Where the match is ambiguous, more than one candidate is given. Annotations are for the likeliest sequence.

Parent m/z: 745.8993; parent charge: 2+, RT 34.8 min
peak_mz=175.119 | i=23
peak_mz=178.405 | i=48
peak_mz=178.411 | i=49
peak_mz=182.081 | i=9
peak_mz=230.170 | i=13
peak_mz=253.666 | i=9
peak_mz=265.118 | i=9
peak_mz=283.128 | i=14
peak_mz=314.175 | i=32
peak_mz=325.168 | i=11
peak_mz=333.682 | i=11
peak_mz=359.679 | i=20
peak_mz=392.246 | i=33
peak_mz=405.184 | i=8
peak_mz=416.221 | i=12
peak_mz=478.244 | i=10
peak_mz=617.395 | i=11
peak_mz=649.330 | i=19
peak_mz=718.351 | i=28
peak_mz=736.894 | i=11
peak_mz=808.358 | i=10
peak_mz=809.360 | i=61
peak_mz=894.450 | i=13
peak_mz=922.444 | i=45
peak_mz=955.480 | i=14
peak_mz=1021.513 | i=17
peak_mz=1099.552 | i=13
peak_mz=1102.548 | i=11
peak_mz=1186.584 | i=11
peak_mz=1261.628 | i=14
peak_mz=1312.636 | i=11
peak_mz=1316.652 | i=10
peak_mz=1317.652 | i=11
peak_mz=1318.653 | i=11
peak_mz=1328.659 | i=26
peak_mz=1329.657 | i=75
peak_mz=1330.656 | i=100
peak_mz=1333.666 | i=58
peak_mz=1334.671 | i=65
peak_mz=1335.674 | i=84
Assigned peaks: 175.12 (y1+ +R) | 1099.55 (y9+) | 392.25 (b1+ +[+304.2071]-S) | 955.48 (b6+) | 1102.55 (b7+ +F) | 736.89 (p-H2O++)
Candidate sequences:
1. [+304.2071]-SFNSNTFLTR - favoured, 75%
Neutral mass: 1489.784 Da

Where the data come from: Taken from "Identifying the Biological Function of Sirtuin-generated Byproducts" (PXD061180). The sample comes from Homo sapiens. Sample details: strain: HCT116; material: cell lysate; extract: soluble fraction after 48-58 °C heat gradient; multiplexed treatments: water control, O-acetyl-ADP-ribose, ADP-ribose, nicotinamide, NAD, AMP (1 mM each). The protein sample was treated with trypsin for digestion. MS/MS on Orbitrap Fusion Lumos, fragmentation by HCD.